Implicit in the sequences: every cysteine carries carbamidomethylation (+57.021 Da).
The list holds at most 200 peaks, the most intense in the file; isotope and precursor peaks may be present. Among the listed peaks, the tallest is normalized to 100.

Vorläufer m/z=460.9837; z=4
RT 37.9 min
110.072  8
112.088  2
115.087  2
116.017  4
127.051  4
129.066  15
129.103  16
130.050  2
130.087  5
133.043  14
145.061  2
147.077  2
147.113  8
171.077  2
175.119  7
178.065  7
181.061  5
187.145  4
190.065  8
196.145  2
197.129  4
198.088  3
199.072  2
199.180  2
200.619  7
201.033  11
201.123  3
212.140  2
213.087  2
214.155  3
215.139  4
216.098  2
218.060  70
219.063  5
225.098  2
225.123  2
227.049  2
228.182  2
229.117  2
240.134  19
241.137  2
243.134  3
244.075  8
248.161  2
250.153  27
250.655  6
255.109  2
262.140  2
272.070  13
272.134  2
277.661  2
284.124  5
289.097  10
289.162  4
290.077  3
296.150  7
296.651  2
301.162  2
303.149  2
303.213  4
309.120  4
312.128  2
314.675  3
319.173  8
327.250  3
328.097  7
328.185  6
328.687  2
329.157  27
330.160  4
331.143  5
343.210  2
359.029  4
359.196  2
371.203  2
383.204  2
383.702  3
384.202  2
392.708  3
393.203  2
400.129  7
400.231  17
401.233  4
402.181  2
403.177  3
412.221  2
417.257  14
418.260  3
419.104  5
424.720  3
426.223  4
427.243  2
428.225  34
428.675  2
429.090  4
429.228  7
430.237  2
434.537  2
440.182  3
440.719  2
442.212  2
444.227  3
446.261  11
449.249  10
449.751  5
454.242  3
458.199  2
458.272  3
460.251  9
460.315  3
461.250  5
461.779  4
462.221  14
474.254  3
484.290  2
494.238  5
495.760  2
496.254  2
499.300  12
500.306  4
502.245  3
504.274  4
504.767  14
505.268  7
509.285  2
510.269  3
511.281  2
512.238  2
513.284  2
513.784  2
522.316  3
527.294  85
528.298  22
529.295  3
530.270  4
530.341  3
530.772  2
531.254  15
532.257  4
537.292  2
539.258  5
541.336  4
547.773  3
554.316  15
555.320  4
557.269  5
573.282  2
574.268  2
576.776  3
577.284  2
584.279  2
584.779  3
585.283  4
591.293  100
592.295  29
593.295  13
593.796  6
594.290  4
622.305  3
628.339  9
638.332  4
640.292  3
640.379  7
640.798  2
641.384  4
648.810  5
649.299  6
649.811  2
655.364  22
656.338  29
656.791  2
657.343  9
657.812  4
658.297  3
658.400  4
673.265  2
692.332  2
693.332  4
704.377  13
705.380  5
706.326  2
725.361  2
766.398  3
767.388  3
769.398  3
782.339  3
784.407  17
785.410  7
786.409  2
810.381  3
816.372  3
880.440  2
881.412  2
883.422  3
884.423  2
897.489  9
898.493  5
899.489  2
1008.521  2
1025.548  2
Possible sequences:
* GDRVVECQLETHNRK	very strong, 99%
Modifications: only the fixed ones
Formula: C74H125N27O26S
Calculated mass: 1839.9010 Da
Mass error: +2.6 ppm
Intensity explained: 42%
Organism: Homo sapiens
Labelled peaks: 147.11 y1; 303.21 y2; 417.26 y3; 554.32 y4; 277.66 y4++; 655.36 y5; 328.19 y5++; 784.41 y6; 392.71 y6++; 262.14 y6+++; 897.49 y7; 449.25 y7++; 1025.55 y8; 513.28 y8++; 657.81 y10++; 329.16 b3; 428.23 b4; 527.29 b5; 656.34 b6; 816.37 b7; 129.10 y1-H2O; 130.09 y1-NH3; 400.23 y3-NH3; 200.62 y3-NH3++; 537.29 y4-NH3; 766.40 y6-H2O; 767.39 y6-NH3; 383.70 y6-H2O++; 1008.52 y8-NH3; 504.27 y8-H2O++; 504.77 y8-NH3++; 648.81 y10-H2O++; 649.30 y10-NH3++; 312.13 b3-NH3; 509.29 b5-H2O; 510.27 b5-NH3; 638.33 b6-H2O; 584.78 b10-H2O++; 145.06 a2; 301.16 a3; 499.30 a5; 628.34 a6; 371.20 internal-DRV; 402.18 internal-CQL; 484.29 internal-RVVE; 110.07 Imm-H; 112.09 Imm-R-NH3; 133.04 Imm-C(cam); 201.12 y3-NH3++ isotope; 328.69 y5++ isotope; 330.16 b3 isotope; 384.20 y6-H2O++ isotope; 401.23 y3-NH3 isotope; 418.26 y3 isotope; 429.23 b4 isotope; 449.75 y7++ isotope; 500.31 a5 isotope; 505.27 y8-NH3++ isotope; 513.78 y8++ isotope; 528.30 b5 isotope; 555.32 y4 isotope; 585.28 b10-H2O++ isotope; 657.34 b6 isotope; 785.41 y6 isotope; 786.41 y6 2nd isotope; 898.49 y7 isotope; 899.49 y7 2nd isotope

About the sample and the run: organism=Homo sapiens. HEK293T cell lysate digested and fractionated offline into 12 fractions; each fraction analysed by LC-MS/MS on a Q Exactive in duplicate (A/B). Recorded for this sample: strain: HEK293T; material: cells; method: Q Exactive, data-dependent MS/MS. The peptides come from proteins digested with trypsin. The data were collected using HCD fragmentation.